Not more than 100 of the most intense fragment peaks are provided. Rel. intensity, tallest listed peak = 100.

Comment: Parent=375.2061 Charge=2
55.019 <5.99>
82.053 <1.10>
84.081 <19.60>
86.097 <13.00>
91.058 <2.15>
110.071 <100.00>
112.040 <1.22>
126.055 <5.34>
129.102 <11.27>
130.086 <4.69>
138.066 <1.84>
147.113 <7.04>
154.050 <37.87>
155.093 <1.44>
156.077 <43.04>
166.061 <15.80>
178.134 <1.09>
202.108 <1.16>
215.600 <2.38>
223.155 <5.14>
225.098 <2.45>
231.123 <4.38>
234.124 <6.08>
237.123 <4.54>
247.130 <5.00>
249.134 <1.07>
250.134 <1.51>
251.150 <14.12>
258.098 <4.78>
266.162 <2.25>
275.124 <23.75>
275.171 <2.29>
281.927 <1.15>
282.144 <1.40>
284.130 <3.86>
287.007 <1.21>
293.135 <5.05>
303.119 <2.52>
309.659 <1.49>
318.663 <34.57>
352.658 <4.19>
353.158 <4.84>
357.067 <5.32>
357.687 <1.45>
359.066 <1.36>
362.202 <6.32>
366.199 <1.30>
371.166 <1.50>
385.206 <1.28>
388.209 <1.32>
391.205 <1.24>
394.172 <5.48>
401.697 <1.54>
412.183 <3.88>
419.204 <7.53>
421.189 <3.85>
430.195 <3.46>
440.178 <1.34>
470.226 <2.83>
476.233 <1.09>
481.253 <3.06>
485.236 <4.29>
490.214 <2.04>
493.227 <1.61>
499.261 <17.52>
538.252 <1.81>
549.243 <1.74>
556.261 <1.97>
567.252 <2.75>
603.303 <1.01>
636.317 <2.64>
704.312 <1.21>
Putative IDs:
  IHHSGAK 99%
Modified residues: none; Theoretical neutral mass: 748.3980 Da; Precursor error: -0.5 ppm; Explained intensity: 56%; Organism: Homo sapiens; Measured neutral mass: 748.398 Da
Fragment assignments:
imm(H)	110.071
y6++	318.663
int HH	275.124
imm(K-NH3)	84.081
y5+	499.261
b2+	251.150
imm(L/I)	86.097
y1-H2O+	129.102
y1+	147.113
y4+	362.202
a2+	223.155
int HH-CO	247.130
int HSGA	353.158
y1-NH3+	130.086
y5-H2O+	481.253
y6+	636.317
int HS	225.098
y3+	275.171
y5++	250.134
y6-H2O++	309.659
b3+	388.209
precursor-H2O++	366.199
b6+	603.303

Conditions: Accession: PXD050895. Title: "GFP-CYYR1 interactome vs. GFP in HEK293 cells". The material is from Homo sapiens. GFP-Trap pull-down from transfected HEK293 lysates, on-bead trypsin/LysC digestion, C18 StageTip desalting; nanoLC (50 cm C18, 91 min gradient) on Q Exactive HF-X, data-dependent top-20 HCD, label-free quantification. The sample: strain: HEK293; material: cell lysate; extract: GFP-Trap affinity pull-down. Peptides were produced with trypsin as the protease. Instrument: Q Exactive HF-X, HCD.